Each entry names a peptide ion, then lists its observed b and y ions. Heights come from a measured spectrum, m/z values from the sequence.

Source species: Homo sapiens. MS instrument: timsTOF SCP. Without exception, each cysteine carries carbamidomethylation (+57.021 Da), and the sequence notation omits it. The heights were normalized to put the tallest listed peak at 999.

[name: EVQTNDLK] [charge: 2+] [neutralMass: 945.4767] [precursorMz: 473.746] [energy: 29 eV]
mz | RA | ion
817.441 | 519 | y7
718.373 | 999 | y6
590.314 | 929 | y5
572.267 | 202 | b5
489.267 | 835 | y4
458.225 | 335 | b4
375.224 | 512 | y3
260.197 | 816 | y2
$$$$

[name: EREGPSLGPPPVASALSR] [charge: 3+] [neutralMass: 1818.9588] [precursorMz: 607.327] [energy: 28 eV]
mz | RA | ion
1051.589 | 173 | y11
1020.511 | 166 | b10
994.568 | 120 | y10
923.458 | 143 | b9
897.515 | 538 | y9
826.405 | 533 | b8
800.462 | 194 | y8
769.384 | 262 | b7
723.373 | 176 | b15++
703.410 | 133 | y7
703.394 | 184 | y15++
674.883 | 247 | y14++
656.300 | 306 | b6
644.338 | 199 | b13++
608.820 | 240 | b12++
604.341 | 262 | y6
559.285 | 306 | b11++
533.304 | 331 | y5
526.298 | 354 | y11++
510.759 | 543 | b10++
497.788 | 999 | y10++
472.215 | 163 | b4
462.233 | 479 | b9++
449.261 | 433 | y9++
446.272 | 257 | y4
413.706 | 275 | b8++
400.735 | 168 | y8++
385.196 | 652 | b7++
375.235 | 245 | y3
$$$$

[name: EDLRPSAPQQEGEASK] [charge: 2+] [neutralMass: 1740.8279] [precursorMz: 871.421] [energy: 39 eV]
mz | RA | ion
1122.554 | 601 | b10
620.289 | 747 | y6
491.246 | 999 | y5
434.225 | 786 | y4
305.182 | 466 | y3
$$$$

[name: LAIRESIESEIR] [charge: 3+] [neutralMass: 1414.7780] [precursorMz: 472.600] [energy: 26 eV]
mz | RA | ion
962.479 | 223 | y8
783.472 | 494 | b7
746.404 | 470 | y6
670.388 | 317 | b6
651.854 | 670 | y11++
633.320 | 999 | y5
616.336 | 582 | y10++
583.356 | 735 | b5
559.794 | 664 | y9++
504.278 | 582 | y4
417.246 | 382 | y3
335.698 | 623 | b6++
288.203 | 746 | y2
$$$$

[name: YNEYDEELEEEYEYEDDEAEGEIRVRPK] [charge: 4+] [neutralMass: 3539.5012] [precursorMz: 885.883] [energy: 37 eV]
mz | RA | ion
1314.501 | 201 | b10
1243.054 | 358 | y20++
1185.458 | 267 | b9
1056.416 | 440 | b8
1049.490 | 403 | y17++
967.958 | 436 | y16++
943.332 | 284 | b7
903.437 | 189 | y15++
821.905 | 407 | y14++
814.289 | 317 | b6
757.384 | 999 | y13++
699.870 | 345 | y12++
685.246 | 350 | b5
642.357 | 477 | y11++
570.219 | 312 | b4
499.335 | 444 | y4
477.796 | 144 | y8++
407.156 | 370 | b3
278.114 | 325 | b2
$$$$

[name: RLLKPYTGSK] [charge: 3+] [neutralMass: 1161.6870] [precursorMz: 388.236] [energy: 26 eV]
mz | RA | ion
780.425 | 250 | y7
771.488 | 286 | b6
652.330 | 827 | y6
555.277 | 744 | y5
511.371 | 775 | b4
508.798 | 349 | b9++
465.282 | 905 | b8++
447.258 | 177 | y8++
392.214 | 473 | y4
390.716 | 448 | y7++
383.277 | 619 | b3
326.669 | 671 | y6++
304.716 | 999 | b5++
291.166 | 307 | y3
278.142 | 437 | y5++
270.192 | 900 | b2
$$$$